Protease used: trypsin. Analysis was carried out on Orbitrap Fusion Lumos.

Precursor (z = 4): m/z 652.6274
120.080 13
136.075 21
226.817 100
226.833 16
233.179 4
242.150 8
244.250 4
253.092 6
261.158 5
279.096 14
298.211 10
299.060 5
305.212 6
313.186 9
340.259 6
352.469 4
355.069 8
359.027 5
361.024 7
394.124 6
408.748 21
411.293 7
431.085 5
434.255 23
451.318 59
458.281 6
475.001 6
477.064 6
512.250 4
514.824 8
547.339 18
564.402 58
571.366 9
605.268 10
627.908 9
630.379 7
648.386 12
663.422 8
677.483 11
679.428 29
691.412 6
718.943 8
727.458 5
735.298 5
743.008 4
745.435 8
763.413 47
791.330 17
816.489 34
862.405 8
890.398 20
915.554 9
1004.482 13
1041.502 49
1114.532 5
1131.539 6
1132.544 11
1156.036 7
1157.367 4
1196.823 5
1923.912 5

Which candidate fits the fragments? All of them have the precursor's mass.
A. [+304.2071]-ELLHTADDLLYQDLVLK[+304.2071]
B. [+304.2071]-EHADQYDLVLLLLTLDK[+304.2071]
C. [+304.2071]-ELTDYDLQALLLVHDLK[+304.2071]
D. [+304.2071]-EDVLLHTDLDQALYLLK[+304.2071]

Choose C, [+304.2071]-ELTDYDLQALLLVHDLK[+304.2071]. For the b and y ions, the match counts are 5 for A, 3 for B, 17 for C and 4 for D.

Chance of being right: 99%
Labelled peaks: 136.08 [Imm-Y], 242.15 [LQ internal], 253.09 [HD internal], 279.10 [DY internal], 298.21 [ALL internal], 305.21 [cleaved tag], 313.19 [LQA internal], 340.26 [LLL internal], 394.12 [DYD internal], 408.75 [y4++], 411.29 [ALLL internal], 434.26 [b1+], 451.32 [y1+], 458.28 [y5++], 514.82 [y6++], 547.34 [b2+], 564.40 [y2+], 571.37 [y7++], 627.91 [y8++], 630.38 [b3-H2O+], 648.39 [b3+], 663.42 [y9++], 679.43 [y3+], 718.94 [y10-NH3++], 727.46 [y10++], 763.41 [b4+], 816.49 [y4+], 915.55 [y5+], 1041.50 [b6+]